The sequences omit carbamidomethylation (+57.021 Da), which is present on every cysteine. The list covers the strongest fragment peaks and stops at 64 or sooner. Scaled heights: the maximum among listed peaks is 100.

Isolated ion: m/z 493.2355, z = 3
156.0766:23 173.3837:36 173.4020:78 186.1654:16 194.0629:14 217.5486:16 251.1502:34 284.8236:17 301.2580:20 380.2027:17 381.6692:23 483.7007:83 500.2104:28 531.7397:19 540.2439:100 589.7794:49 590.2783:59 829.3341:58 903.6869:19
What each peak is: 156.0766 y1 +H, 500.2104 y4 +SQE, 829.3341 y7 +EAE, 483.7007 y8^2+ +H, 540.2439 y9^2+ +L, 589.7794 y10^2+ +V, 251.1502 internal LH, 590.2783 y10^2+ 13C
Sequences that fit: {"EGIVLHEAESQEH": 0.99}
Chemical formula: C62H96N18O24
Precursor mass error: +0.1 ppm
Share of listed intensity explained: 61%
Backbone bonds with an ion: 6 of 12
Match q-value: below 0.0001
Source protein: Guanosine-5'-triphosphate,3'-diphosphate pyrophosphatase (gppA, A0A0D8FYW8)
Position in protein: 298-310
Protein's organism: Ferrimicrobium acidiphilum
Observed mass: 1476.685 Da

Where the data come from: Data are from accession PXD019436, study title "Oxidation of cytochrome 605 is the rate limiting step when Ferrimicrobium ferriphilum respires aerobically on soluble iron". Derived from Ferrimicrobium acidiphilum DSM 19497. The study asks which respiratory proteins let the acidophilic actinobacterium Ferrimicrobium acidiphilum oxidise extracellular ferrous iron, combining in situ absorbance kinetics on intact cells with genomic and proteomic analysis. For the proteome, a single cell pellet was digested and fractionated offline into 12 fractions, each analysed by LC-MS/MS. Experimental condition: run type: fraction series; strain: DSM 19497; material: cells; fraction: basic reverse phase fraction 12. The sample was digested using trypsin. Measured on Orbitrap Fusion (HCD).